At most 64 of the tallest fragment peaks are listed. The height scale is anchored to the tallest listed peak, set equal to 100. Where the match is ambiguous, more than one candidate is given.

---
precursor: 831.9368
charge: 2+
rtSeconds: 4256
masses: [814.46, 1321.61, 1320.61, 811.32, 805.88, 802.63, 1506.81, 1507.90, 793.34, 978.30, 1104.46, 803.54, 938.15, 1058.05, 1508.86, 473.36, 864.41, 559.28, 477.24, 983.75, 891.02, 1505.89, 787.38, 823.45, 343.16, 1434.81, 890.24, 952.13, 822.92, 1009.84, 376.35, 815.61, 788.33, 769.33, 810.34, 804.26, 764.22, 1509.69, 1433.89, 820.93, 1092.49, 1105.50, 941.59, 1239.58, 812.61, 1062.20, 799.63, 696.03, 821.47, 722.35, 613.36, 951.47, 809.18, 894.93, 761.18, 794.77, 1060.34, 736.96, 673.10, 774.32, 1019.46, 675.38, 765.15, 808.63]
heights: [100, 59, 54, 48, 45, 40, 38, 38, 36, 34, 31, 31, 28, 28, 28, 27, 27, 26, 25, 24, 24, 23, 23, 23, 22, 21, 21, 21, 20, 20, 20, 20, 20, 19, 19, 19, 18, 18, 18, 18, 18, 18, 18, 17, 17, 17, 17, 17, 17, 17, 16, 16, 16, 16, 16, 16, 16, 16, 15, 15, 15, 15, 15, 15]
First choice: (tmt)-ISEYAANIFYSR (high, 99%)
Precursor mass error: -1.5 ppm
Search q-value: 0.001
Organism: Mus musculus
Order not fixed by the main ion series: S2-E3, I8-R12
Fragment ions: 1320.61 is y11+, 793.34 is b5+, 978.30 is b7+, 1104.46 is y9+, 864.41 is b6+, 559.28 is b3+, 343.16 is b1+, 822.92 is p-H2O++, 1105.50 is y9+ 13C, 722.35 is b4+

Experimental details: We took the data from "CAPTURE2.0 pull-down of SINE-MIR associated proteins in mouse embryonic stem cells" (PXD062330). Source organism: Mus musculus. Enzyme used for proteolysis: trypsin. The fragmentation method was CID, and the measurements were made on Orbitrap Eclipse. MS2 resolution: low (0.5 m/z tolerance).